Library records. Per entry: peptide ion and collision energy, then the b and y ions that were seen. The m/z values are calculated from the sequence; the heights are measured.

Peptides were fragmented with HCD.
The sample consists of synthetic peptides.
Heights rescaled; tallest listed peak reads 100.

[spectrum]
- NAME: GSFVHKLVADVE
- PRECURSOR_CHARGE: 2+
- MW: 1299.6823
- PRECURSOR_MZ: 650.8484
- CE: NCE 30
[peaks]
148.060(30.0%) = y1
247.129(37.0%) = y2
292.129(12.0%) = b3
362.156(3.0%) = y3
391.198(7.0%) = b4
434.756(12.0%) = b8++
455.753(15.0%) = y8++
470.274(13.0%) = b9++
505.287(20.0%) = y9++
527.788(100.0%) = b10++
577.322(35.0%) = b11++
578.822(6.0%) = y10++
656.352(12.0%) = b6
769.436(17.0%) = b7
773.440(13.0%) = y7
868.504(33.0%) = b8
910.499(28.0%) = y8
939.541(18.0%) = b9
1009.568(6.0%) = y9
1054.568(38.0%) = b10
1153.636(8.0%) = b11

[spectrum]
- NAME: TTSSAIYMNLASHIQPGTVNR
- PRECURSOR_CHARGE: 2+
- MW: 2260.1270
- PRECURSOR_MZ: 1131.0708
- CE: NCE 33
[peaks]
175.119(12.6%) = y1
203.103(13.6%) = b2
289.162(12.5%) = y2
448.204(20.0%) = b5
546.299(7.1%) = y5
561.288(6.4%) = b6
643.352(100.0%) = y6
771.411(45.0%) = y7
850.930(8.9%) = y15++
884.495(32.1%) = y8
1021.554(37.5%) = y9
1082.519(6.9%) = b10
1108.586(52.9%) = y10
1179.623(60.4%) = y11
1292.707(27.1%) = y12
1377.647(8.3%) = b13
1406.750(39.1%) = y13
1537.790(43.6%) = y14
1700.854(38.6%) = y15
1813.938(8.1%) = y16

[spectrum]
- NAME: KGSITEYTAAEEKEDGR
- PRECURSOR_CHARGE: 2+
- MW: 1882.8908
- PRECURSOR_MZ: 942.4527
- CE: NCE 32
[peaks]
175.119(11.1%) = y1
186.124(7.4%) = b2
232.140(100.0%) = y2
273.156(11.1%) = b3
347.167(14.8%) = y3
386.240(22.2%) = b4
476.210(7.4%) = y4
604.305(25.9%) = y5
616.330(18.5%) = b6
733.348(22.2%) = y6
779.393(14.8%) = b7
862.390(25.9%) = y7
878.405(11.1%) = y16++
933.427(70.4%) = y8
1004.464(48.1%) = y9
1022.515(7.4%) = b10
1105.512(70.4%) = y10
1151.558(7.4%) = b11
1268.575(55.6%) = y11
1397.618(37.0%) = y12
1498.666(51.9%) = y13
1652.765(11.1%) = b15
1755.803(7.4%) = y16

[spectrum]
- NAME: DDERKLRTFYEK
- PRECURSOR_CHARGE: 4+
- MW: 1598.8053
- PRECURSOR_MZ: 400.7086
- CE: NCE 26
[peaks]
147.113(24.0%) = y1
231.061(16.0%) = b2
276.155(8.0%) = y2
414.244(56.0%) = y9+++
422.222(8.0%) = y6++
439.219(8.0%) = y3
457.258(100.0%) = y10+++
478.764(24.0%) = y7++
485.241(12.0%) = b11+++
495.600(96.0%) = y11+++
581.304(12.0%) = b9++
662.836(20.0%) = b10++